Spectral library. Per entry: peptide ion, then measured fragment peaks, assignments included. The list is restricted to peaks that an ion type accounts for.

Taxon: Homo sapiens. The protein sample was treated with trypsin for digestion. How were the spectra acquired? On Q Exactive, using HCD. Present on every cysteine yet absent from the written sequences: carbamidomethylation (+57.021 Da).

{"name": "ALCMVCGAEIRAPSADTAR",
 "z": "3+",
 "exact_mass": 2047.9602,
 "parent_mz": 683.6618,
 "mz": [157.134, 175.119, 185.128, 264.084, 292.078, 345.159, 347.203, 391.146, 476.198, 529.296, 593.812, 622.287, 629.330, 657.840, 729.346, 737.854, 787.389, 852.910, 932.926],
 "rel": [31.6, 7.7, 10.0, 8.3, 14.2, 30.8, 12.6, 10.6, 5.0, 9.3, 6.5, 15.1, 4.6, 34.8, 4.9, 100.0, 89.3, 81.3, 93.1],
 "ion": ["a2", "y1", "b2", "int CM-CO", "int CM", "b3", "y3", "int CMV", "b4", "y10++", "y11++", "b11-H2O++", "y12++", "y13++", "y14-NH3++", "y14++", "y15++", "y16++", "y17++"]}
P(correct): 99%

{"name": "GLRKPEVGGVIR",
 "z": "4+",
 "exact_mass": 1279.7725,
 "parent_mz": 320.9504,
 "mz": [112.087, 129.102, 143.118, 144.605, 157.097, 158.092, 171.113, 175.119, 194.139, 201.123, 227.102, 229.118, 271.176, 288.203, 326.171, 327.211, 332.199, 341.204, 381.735, 387.271, 390.740, 410.244, 419.251, 438.755, 444.292, 447.761, 455.305, 497.297, 681.402, 894.517],
 "rel": [3.4, 7.4, 7.1, 4.4, 4.0, 4.7, 2.0, 45.2, 1.7, 1.5, 3.2, 4.1, 7.0, 100.0, 1.6, 5.7, 3.2, 3.4, 2.0, 3.3, 5.4, 1.8, 6.4, 5.7, 1.7, 26.3, 1.7, 1.6, 2.5, 1.9],
 "ion": ["imm(R-NH3)", "int VG-CO", "a2", "y2++", "int VG", "y1-NH3", "b2", "y1", "y3++", "int EV-CO", "int PE", "int EV", "y2-NH3", "y2", "int PEV", "b3", "b6-H2O++", "b6++", "b7-H2O++", "y3", "b7++", "b8-H2O++", "b8++", "b9-H2O++", "y4", "b9++", "b4", "b10++", "b6", "b9"]}
P(correct): 99%